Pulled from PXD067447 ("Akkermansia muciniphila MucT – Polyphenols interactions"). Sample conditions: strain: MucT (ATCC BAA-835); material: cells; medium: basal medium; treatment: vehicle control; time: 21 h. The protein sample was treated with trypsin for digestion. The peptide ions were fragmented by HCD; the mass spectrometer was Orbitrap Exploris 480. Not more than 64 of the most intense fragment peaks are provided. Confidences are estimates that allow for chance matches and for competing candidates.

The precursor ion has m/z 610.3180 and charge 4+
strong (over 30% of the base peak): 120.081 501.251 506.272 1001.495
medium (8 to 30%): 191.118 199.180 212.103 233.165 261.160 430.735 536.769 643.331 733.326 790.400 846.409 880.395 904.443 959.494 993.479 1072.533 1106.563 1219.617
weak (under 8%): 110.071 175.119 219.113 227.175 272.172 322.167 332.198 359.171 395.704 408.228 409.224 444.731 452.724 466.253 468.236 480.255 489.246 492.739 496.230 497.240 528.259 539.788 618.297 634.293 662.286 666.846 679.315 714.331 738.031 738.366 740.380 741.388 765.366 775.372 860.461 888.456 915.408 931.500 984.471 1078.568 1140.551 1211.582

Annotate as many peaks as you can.
y1 +R (175.119); y4 +PSF (506.272); y5 +H (643.331); y5++ (322.167); y6 +F (790.400); y6++ (395.704); y7 +N (904.443); y7++ (452.724); y8 +P (1001.495); y8++ (501.251); y9 +A (1072.533); y9++ (536.769); y11++ +LF (666.846); y12++ +F (740.380); y18+++ (738.031); b2 +LL (227.175); b6 (741.388); b7 +F (888.456); b7++ (444.731); b8 +A (959.494); b8++ (480.255); b9 +F (1106.563); y4-NH3 (489.246); y8-NH3 (984.471); y8-NH3++ (492.739); y9-NH3++ (528.259); a2 (199.180); a7 (860.461); a8 (931.500); a9 (1078.568); precursor++ (1219.617); FA-CO internal (191.118); PN internal (212.103); FA internal (219.113); FL-CO internal (233.165); FL internal (261.160); AFL internal (332.198); PNF internal (359.171); FLF internal (408.228); PNFH internal (496.230); imm(H) (110.071); imm(F) (120.081); y18+++ 13C (738.366)

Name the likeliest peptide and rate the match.
LLDERNFAFLFAPNFHPSFR (99%)

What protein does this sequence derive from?
Anthranilate phosphoribosyltransferase (trpD, B2ULG6), residues 340 to 359.